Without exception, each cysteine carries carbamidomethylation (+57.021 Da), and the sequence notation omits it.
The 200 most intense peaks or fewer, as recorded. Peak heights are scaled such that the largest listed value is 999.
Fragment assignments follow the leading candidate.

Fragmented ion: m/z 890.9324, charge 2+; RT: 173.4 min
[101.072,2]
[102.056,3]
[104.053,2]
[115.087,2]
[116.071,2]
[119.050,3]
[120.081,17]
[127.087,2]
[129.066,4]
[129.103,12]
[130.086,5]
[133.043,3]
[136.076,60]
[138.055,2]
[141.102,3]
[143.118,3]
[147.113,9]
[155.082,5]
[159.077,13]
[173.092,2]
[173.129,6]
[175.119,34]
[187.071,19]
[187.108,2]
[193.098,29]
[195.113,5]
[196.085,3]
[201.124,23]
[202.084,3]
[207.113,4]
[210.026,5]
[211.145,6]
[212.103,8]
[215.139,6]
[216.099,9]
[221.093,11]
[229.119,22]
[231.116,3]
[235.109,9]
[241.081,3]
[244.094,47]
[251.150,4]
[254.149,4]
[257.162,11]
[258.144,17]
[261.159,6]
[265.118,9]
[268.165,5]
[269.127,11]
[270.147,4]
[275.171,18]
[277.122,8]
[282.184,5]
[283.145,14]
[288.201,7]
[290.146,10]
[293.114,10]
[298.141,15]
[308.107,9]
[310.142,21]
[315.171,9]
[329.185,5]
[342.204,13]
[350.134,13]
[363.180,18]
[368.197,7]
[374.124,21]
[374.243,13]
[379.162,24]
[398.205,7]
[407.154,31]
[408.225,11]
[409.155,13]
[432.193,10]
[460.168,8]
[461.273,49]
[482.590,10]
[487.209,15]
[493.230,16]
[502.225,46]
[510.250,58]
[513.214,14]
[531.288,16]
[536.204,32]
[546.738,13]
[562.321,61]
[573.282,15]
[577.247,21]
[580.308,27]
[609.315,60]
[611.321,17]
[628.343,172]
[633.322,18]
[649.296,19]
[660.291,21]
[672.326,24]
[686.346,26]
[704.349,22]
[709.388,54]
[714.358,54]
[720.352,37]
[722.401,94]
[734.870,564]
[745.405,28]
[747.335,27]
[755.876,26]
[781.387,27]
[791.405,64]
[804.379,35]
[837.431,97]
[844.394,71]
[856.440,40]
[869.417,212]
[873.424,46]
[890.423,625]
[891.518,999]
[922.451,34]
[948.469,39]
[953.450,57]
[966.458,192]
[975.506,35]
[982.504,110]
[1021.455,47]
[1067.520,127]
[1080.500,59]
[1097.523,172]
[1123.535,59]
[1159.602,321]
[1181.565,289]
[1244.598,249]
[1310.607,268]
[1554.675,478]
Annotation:
102.056	imm E
104.053	imm M
120.081	imm F
175.119	y1
342.204	b3
363.180	y3
460.168	int. NTED
493.230	y4-NH3
510.250	y4
609.315	y5
722.401	y6
837.431	y7
948.469	y8-H2O
1067.520	y9
1181.565	y10
1310.607	y11
1554.675	y13
Match: IIDEENTEDLVFGMR (90%)
Mods: none | Monoisotopic mass: 1779.8349 Da | Precursor error: +8.6 ppm | Intensity explained: 22% | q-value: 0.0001 | Taxon: Toxoplasma gondii | Residues the ladder does not order: T7-E8, G13-M14

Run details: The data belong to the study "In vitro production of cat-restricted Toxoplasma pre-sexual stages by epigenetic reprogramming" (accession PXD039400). The study covers Homo sapiens and Toxoplasma gondii RH. The sample: strain: RH AP2XII-1 mAID / AP2XI-2 mAID; material: infected human foreskin fibroblast cells; genotype: AP2XII-1 and AP2XI-2 conditional double knockdown (auxin-inducible degron); treatment: indole-3-acetic acid (AP2 depletion); time: 48 h; medium: DMEM with 10% fetal bovine serum. Proteins were proteolysed with trypsin. MS/MS acquired on Q Exactive HF.